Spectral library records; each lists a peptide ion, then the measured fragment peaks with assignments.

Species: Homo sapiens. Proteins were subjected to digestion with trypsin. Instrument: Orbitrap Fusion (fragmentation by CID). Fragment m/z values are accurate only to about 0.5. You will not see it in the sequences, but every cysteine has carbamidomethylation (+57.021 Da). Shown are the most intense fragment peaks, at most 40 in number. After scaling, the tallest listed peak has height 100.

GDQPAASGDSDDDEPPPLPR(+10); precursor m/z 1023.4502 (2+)
589.3 : 14 <y5>
627.2 : 9 <b7>
686.3 : 89 <y6>
687.4 : 34 <y6 M+1>
738.5 : 8
799.3 : 7 <b9>
815.4 : 15 <y7>
873.6 : 100 <y17^2>
874.4 : 18
930.3 : 12 <y8>
937.4 : 12 <y18^2>
938.4 : 13
946.7 : 9
980.3 : 11
985.0 : 7
992.2 : 7
1002.1 : 7
1005.5 : 17
1006.5 : 22
1007.5 : 15
1011.2 : 10
1045.4 : 8 <y9>
1110.4 : 8
1198.9 : 8
1247.5 : 11 <y11>
1248.5 : 8 <y11 M+1>
1342.5 : 15 <b14-H2O>
1343.3 : 7
1360.3 : 26 <b14>
1361.3 : 26 <b14 M+1>
1362.5 : 10
1419.4 : 19 <y13>
1420.5 : 10 <y13 M+1>
1424.3 : 7
1475.7 : 10
1506.5 : 17 <y14>
1507.5 : 25
1577.8 : 7 <y15>
1578.6 : 8
1765.6 : 9
Probability: 99%